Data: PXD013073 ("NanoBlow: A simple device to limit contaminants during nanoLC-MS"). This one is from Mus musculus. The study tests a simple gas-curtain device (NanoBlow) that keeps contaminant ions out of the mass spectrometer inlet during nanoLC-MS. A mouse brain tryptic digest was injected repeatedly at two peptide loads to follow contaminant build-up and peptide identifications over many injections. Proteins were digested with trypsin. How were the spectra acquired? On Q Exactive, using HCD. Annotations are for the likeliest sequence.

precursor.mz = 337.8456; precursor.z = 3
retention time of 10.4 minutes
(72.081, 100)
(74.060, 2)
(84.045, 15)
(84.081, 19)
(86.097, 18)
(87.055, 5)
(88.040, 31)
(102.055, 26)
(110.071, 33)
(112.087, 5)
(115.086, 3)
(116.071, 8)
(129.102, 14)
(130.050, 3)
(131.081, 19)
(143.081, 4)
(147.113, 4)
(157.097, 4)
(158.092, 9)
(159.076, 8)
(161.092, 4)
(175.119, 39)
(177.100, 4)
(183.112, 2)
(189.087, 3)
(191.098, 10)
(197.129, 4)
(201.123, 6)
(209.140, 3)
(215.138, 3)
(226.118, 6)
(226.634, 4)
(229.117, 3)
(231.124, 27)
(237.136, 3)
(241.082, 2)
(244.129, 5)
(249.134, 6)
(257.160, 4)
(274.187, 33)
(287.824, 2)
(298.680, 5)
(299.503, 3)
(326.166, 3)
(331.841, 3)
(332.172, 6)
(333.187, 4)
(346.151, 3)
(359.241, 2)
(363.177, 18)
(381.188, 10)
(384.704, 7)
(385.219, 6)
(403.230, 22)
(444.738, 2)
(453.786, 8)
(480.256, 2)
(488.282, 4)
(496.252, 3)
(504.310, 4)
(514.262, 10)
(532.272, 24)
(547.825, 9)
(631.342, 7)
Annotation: immonium V (72.081); immonium E-H2O (84.045); immonium K-NH3 (84.081); a1 (88.040); immonium E (102.055); immonium H (110.071); immonium R-NH3 (112.087); y1-NH3 (158.092); y1 (175.119); b3++ (191.098); internal-VE-CO (201.123); internal-HV-CO (209.140); b2-H2O (226.118); internal-VE (229.117); internal-HV (237.136); b2 (244.129); y2-NH3 (257.160); y2 (274.187); y7+++ (299.503); prec-H2O+++ (331.841); prec-NH3+++ (332.172); b3-H2O (363.177); b3 (381.188); y6++ (384.704); y3-H2O (385.219); y3 (403.230); b4 (480.256); y4-H2O (514.262); y4 (532.272); y5 (631.342)
Possible sequences:
* DKHVEEVR, almost certain, 99%
Formula: C42H70N14O15
Mass error: +0.5 ppm
Bond coverage: 7 of 7
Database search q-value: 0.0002
Protein: Stathmin (Stmn1, P54227)
Species: Mus musculus
Observed mass: 1010.515 Da